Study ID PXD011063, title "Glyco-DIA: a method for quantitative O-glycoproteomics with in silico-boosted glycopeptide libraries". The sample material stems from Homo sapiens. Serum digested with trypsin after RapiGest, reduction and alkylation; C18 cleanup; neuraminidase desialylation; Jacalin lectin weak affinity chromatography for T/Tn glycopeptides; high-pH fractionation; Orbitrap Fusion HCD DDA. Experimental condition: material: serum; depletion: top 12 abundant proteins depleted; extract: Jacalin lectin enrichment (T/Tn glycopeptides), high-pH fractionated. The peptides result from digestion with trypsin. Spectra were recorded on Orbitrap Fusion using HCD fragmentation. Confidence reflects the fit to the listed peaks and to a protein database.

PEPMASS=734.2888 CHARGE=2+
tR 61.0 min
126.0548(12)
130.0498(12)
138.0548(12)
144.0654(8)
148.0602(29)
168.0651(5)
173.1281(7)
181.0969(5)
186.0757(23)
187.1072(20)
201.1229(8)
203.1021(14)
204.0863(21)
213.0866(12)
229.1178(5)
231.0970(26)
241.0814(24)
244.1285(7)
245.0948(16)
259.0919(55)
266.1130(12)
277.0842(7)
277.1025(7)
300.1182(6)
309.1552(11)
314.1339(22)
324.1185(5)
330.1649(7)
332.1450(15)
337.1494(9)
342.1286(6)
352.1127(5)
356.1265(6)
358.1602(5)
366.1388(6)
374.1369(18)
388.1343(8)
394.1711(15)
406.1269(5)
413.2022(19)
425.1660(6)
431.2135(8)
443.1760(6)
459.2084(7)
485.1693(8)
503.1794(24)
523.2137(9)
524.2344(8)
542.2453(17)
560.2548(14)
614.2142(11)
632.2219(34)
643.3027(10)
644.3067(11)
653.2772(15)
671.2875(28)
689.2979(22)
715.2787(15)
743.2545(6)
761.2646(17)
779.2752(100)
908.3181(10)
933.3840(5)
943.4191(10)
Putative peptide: TETVEEPM[+15.9949]EEEE
Chance of being right: 0.95
Next best: none
Molecular formula: C58H90N12O30S; Calculated monoisotopic mass: 1466.5607 Da; Precursor error: +1.6 ppm; Cleavages seen: 8 of 11; Protein's organism: Homo sapiens; Peptide ends: one end was not made by the enzyme; Order taken from the database: T1-E2, P7-M8
Ions assigned: 148.06: y1 +E; 277.10: y2 +E; 779.28: y6; 908.32: y7 +E; 231.10: b2 +TE; 332.15: b3 +T; 431.21: b4 +V; 560.25: b5 +E; 689.30: b6 +E; 933.38: b8 +PM[+15.9949]; 130.05: y1-H2O; 259.09: y2-H2O; 388.13: y3-H2O; 715.28: y6-CH4SO; 761.26: y6-H2O; 213.09: b2-H2O; 314.13: b3-H2O; 413.20: b4-H2O; 542.25: b5-H2O; 671.29: b6-H2O; 203.10: a2; 173.13: internal TV-CO; 201.12: internal TV; 229.12: internal VE; 245.09: internal PM[+15.9949]; 277.08: internal M[+15.9949]E; 330.16: internal ETV; 356.13: internal EPM[+15.9949]-H2O; 358.16: internal VEE; 374.14: internal EPM[+15.9949]; 406.13: internal M[+15.9949]EE; 459.21: internal ETVE; 503.18: internal EEPM[+15.9949]; 632.22: internal PM[+15.9949]EEE